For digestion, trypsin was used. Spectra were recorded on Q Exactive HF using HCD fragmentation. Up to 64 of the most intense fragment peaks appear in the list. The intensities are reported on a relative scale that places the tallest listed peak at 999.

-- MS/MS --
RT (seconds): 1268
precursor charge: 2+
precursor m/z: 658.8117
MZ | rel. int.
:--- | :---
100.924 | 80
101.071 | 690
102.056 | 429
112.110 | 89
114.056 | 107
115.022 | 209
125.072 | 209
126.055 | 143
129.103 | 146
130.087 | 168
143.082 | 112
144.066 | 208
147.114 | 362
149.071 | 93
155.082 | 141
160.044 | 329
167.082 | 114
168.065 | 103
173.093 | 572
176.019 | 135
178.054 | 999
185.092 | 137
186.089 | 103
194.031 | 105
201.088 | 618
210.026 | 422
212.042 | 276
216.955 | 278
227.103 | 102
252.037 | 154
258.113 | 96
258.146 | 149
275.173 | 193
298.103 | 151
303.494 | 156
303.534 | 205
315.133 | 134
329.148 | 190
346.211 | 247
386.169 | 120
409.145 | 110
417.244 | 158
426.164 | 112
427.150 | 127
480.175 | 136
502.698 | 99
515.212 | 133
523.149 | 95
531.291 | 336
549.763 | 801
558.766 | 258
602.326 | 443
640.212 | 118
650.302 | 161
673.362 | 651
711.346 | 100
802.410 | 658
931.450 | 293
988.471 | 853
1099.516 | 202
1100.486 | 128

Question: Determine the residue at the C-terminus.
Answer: Lysine [K].

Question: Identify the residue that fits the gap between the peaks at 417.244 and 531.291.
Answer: The residue mass of asparagine (N) is 114.043, which matches the gap of 114.047.

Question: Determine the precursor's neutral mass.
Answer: It comes to 1315.609 Da, via (m/z − 1.00728) × 2.

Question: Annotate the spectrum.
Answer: 147.114 [y1 +K], 275.173 [y2 +Q], 346.211 [y3 +A], 417.244 [y4 +A], 531.291 [y5 +N], 602.326 [y6 +A], 673.362 [y7 +A], 802.410 [y8 +E], 931.450 [y9 +E], 988.471 [y10 +G], 558.766 [y11^2 +Q], 201.088 [b2 +AE], 329.148 [b3 +Q], 386.169 [b4 +G], 515.212 [b5 +E], 129.103 [y1-18], 130.087 [y1-17], 258.146 [y2-17], 1099.516 [y11-17], 549.763 [y11-18^2], 173.093 [a2], 650.302 [precursor-17^2], 143.082 [internal-AA], 186.089 [internal-QG], 315.133 [internal-EQG], 101.071 [Imm-Q], 102.056 [Imm-E]

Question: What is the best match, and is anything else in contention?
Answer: AEQGEEAANAAQK, 99%

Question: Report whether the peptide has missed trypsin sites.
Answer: None present.

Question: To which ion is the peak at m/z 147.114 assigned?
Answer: m/z 147.114 is y1: the last residue (K), charge 1+.

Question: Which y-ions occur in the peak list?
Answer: y1, y2, y3, y4, y5, y6, y7, y8, y9, y10 and y11.